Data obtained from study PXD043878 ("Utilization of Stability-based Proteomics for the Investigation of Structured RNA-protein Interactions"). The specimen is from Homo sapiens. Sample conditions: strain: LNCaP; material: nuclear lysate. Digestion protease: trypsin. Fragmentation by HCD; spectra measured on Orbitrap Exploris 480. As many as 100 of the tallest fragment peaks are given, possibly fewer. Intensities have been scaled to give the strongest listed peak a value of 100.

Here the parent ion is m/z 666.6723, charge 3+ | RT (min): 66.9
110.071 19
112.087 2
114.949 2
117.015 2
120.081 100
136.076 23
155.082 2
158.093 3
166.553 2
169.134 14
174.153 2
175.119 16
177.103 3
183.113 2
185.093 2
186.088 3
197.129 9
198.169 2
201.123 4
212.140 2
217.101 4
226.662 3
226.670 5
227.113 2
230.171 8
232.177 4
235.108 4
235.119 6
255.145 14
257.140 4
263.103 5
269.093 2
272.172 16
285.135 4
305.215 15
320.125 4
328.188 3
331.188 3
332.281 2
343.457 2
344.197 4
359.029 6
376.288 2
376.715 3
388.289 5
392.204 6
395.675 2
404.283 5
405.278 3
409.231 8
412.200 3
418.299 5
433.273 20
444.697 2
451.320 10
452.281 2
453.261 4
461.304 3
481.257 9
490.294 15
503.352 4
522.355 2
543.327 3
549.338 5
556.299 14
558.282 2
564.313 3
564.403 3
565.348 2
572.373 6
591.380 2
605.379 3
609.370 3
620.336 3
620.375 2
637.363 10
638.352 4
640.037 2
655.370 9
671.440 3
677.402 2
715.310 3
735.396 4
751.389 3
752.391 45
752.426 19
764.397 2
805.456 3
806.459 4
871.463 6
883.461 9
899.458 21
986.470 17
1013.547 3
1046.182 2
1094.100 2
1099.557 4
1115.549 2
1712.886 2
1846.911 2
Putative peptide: [+304.2071]-QGFDFLCMPVFHPR - confident, 99%
PTMs: a TMTpro tag on the N-terminus
Molecular formula: C87[13C]7H137N21[15N]2O21S2
Monoisotopic mass: 1996.9976 Da
Mass error: -1.3 ppm
Explained intensity: 70%
Bonds covered: 13 of 13
Stretches of unproven order: none
Annotation: 110.071: H immonium; 112.087: R-NH3 immonium; 120.081: F immonium; 158.093: y1-NH3; 169.134: int PV-CO; 175.119: y1; 197.129: int PV; 217.101: int LC; 235.108: int FD-CO; 235.119: int HP; 255.145: y2-NH3; 257.140: int FH-CO; 263.103: int FD; 272.172: y2; 285.135: int FH; 305.215: tag ion; 320.125: int GFD; 328.188: y5++; 344.197: int PVF; 376.715: y6++; 392.204: y3-NH3; 405.278: a1; 409.231: y3; 433.273: b1; 481.257: int PVFH; 490.294: b2; 556.299: y4; 609.370: a3; 620.336: b3-NH3; 637.363: b3; 655.370: y5; 735.396: y6-NH3; 752.391: b4; 752.426: y6; 871.463: a5; 883.461: y7; 899.458: b5; 986.470: y8; 1099.557: y9; 1115.549: b7